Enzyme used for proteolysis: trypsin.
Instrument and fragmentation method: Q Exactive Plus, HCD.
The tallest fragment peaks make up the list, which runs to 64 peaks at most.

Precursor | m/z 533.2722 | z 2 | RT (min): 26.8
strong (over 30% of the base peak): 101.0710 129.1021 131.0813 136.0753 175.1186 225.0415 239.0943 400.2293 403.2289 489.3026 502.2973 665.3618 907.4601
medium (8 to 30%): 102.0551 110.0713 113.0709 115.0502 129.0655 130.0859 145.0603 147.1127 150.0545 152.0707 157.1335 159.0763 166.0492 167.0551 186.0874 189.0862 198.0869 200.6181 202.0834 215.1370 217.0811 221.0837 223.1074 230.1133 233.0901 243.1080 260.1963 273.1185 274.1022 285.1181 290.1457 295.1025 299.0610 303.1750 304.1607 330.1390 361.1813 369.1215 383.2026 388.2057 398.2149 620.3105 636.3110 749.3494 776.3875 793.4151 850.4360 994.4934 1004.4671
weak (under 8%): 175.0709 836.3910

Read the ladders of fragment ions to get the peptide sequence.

The precursor's neutral mass is 1064.530 Da, given m/z 533.2722 and charge 2+.

y-ion ladder, read starting at the C-terminus, from H2O plus a proton (19.018):
y1 175.1186: +156.1008 = R
y2 304.1607: +129.0421 = E
y3 403.2289: +99.0682 = V
y4 502.2973: +99.0684 = V
y5 665.3618: +163.0645 = Y
y6 793.4151: +128.0533 = Q
y7 850.4360: +57.0209 = G
y8 907.4601: +57.0241 = G
y9 994.4934: +87.0333 = S
What remains between the final y ion and the whole peptide (MH+)? 71.04 = A

b series, read from the N-terminus, starting from a proton (1.007):
b2 159.0763: +158.0690 = a gap that could be A + S, or G + T
b? 273.1185: +114.0422 = maybe N, or G + G

This spectrum was matched to ASGGQYVVER, which has a computed mass of 1064.525 Da.

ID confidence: 0.99
Peak labels:
* 101.0710 = immonium Q
* 102.0551 = immonium E
* 115.0502 = internal GG
* 131.0813 = a2
* 136.0753 = immonium Y
* 145.0603 = internal SG
* 159.0763 = b2
* 175.1186 = y1
* 186.0874 = internal GQ
* 198.0869 = b3-H2O
* 202.0834 = internal SGG
* 243.1080 = internal GGQ
* 273.1185 = b4
* 304.1607 = y2
* 330.1390 = internal SGGQ
* 388.2057 = y6-H2O(2+)
* 403.2289 = y3
* 502.2973 = y4
* 665.3618 = y5
* 776.3875 = y6-NH3
* 793.4151 = y6
* 850.4360 = y7
* 907.4601 = y8
* 994.4934 = y9